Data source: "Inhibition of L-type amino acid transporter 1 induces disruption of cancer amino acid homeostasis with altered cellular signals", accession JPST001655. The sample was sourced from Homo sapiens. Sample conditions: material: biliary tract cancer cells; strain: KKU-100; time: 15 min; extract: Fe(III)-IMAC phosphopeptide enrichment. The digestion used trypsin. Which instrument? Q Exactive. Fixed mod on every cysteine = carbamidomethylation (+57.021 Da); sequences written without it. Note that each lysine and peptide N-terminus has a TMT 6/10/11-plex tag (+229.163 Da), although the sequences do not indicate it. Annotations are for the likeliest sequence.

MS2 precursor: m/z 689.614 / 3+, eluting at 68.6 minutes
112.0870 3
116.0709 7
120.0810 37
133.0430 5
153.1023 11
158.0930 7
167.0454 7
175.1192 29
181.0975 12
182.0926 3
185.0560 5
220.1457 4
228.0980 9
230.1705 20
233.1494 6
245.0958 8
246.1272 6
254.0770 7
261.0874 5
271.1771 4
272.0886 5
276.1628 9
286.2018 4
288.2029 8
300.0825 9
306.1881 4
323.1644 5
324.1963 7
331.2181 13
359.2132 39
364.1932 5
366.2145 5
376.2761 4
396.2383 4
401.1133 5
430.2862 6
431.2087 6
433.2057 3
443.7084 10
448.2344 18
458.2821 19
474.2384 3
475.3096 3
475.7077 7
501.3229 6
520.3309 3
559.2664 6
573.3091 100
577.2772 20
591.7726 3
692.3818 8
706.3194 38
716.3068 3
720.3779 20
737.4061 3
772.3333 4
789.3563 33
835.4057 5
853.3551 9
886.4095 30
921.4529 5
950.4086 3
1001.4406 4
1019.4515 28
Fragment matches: 573.3091 = b3, 359.2132 = b1, 706.3194 = y5, 120.0810 = Imm-F, 789.3563 = y6-CH4SO, 886.4095 = y7-CH4SO, 175.1192 = y1, 1019.4515 = b7-H3PO4, 230.1705 = cleaved tag, 720.3779 = b4, 577.2772 = y4, 458.2821 = b2, 448.2344 = y3, 331.2181 = a1, 443.7084 = y7-CH4SO++, 853.3551 = y6, 692.3818 = a4, 245.0958 = int(PM(+15.99)), 288.2029 = y2, 158.0930 = y1-NH3, 475.7077 = y7++, 559.2664 = y4-H2O, 430.2862 = a2, 431.2087 = y3-NH3, 133.0430 = Imm-C(cam), 835.4057 = b5, 271.1771 = y2-NH3, 1001.4406 = y8-CH4SO, 950.4086 = y7, 112.0870 = Imm-R-NH3
Peptide call: EVDFDS(+79.97)DPM(+15.99)EECLR, 99%
Modified residues: phosphorylation on S6 and oxidation on M9 | Theoretical neutral mass: 2065.8213 Da | Intensity explained: 75% | Cleavages seen: 12 of 13 | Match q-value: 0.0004 | From protein: RNA exonuclease 1 homolog (REXO1, Q8N1G1) | Location: 605-618 | Protein's organism: Homo sapiens